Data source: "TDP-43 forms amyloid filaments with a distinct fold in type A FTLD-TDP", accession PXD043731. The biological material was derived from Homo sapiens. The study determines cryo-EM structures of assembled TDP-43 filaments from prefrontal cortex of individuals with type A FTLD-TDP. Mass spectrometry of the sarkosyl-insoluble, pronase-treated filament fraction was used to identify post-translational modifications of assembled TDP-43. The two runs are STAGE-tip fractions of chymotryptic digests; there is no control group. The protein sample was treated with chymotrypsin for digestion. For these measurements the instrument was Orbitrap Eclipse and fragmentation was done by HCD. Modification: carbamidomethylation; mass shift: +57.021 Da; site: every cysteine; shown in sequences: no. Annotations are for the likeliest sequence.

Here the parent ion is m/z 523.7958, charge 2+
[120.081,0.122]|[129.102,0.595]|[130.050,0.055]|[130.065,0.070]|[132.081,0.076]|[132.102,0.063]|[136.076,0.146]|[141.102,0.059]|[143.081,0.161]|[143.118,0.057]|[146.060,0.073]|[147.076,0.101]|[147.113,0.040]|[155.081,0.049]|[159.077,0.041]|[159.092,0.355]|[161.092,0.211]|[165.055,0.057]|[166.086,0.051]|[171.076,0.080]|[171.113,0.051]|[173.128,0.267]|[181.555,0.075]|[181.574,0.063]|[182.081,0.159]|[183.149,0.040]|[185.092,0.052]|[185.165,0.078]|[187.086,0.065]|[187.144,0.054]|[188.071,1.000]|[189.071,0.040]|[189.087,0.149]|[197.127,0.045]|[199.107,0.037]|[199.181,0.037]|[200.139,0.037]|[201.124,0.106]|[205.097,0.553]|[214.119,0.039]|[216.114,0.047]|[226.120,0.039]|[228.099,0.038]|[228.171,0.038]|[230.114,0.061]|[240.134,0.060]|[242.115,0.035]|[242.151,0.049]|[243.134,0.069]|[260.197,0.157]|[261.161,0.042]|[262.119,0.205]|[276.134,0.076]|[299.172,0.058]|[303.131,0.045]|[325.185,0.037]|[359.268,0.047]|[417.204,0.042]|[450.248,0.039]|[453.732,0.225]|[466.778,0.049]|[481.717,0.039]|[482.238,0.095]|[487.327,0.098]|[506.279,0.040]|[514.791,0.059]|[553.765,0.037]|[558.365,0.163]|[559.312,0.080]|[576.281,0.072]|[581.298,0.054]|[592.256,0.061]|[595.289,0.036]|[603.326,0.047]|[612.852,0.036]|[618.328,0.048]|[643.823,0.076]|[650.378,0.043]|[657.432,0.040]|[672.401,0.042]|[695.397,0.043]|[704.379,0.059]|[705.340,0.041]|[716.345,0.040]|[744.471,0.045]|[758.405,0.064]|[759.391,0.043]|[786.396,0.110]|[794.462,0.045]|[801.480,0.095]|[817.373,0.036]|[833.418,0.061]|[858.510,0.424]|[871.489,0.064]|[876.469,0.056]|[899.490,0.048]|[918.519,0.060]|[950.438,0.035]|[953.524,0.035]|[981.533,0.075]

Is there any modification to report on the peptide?
No, none to report.

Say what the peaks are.
y(1)+ +L = 132.102; y(2)+ +K = 260.197; y(3)+ +V = 359.268; y(5)+ +GA = 487.327; y(6)+ +A = 558.365; y(7)+ +V = 657.432; y(8)+ +S = 744.471; y(9)+ +G = 801.480; y(10)+ +G = 858.510; b(2)+ +ST = 189.087; b(4)+ +GG = 303.131; b(2)-H2O+ = 171.076; b(3)-H2O+ = 228.099; a(2)+ = 161.092; precursor-H2O++ = 514.791

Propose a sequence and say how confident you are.
STGGSVAGAVKL
Posterior probability: 99%

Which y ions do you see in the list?
y1, y2, y3, y5, y6, y7, y8, y9 and y10.

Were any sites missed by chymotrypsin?
Count: 0.

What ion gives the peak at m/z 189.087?
The peak at m/z 189.087 is b(2)+: the first 2 residues (ST), charge 1+.

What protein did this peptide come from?
Histone deacetylase 2 (HDAC2, Q92769), residues 114 to 125.